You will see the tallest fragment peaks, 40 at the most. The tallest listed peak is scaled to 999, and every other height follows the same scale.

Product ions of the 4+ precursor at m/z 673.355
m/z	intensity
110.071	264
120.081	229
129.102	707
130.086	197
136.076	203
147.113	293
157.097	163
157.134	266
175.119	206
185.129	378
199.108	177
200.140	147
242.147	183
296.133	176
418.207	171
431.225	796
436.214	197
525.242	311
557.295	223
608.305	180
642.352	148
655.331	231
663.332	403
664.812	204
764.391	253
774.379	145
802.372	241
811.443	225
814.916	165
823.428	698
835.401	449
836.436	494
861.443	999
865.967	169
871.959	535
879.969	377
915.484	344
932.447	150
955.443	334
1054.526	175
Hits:
1) SAHGTAPVNIAGSRTPAGLAPTNLSSSR (very likely, 90%)
Calculated monoisotopic mass: 2689.3896 Da
Intensity explained: 63%
Backbone bonds with an ion: 12 of 27
Order not shown by the fragments: S1-H3, G4-A6, P7-N9, G12-G18, N23-L24
Fragment assignments:
110.071	264	imm. H
120.081	229	unknown
129.102	707	unknown
130.086	197	unknown
136.076	203	unknown
147.113	293	unknown
157.097	163	unknown
157.134	266	internal IA-CO
175.119	206	y1
185.129	378	internal IA
199.108	177	internal TP
200.140	147	unknown
242.147	183	unknown
296.133	176	b3
418.207	171	b9²⁺
431.225	796	y8²⁺
436.214	197	y4
525.242	311	b6
557.295	223	unknown
608.305	180	unknown
642.352	148	unknown
655.331	231	unknown
663.332	403	y6
664.812	204	unknown
764.391	253	y7
774.379	145	unknown
802.372	241	unknown
811.443	225	unknown
814.916	165	b18-NH3²⁺
823.428	698	b18²⁺
835.401	449	b9
836.436	494	y17²⁺
861.443	999	y8
865.967	169	unknown
871.959	535	y18²⁺
879.969	377	b19²⁺
915.484	344	b20²⁺
932.447	150	unknown
955.443	334	unknown
1054.526	175	unknown

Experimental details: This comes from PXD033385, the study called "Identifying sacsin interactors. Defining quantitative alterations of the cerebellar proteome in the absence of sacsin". The study covers Homo sapiens and Mus musculus. Recorded for this sample: strain: C57BL/6; material: cerebellum; genotype: wild type; extract: whole tissue lysate (8 M urea); method: Orbitrap Exploris 480. Proteins were digested with trypsin. Method used for fragmentation: HCD.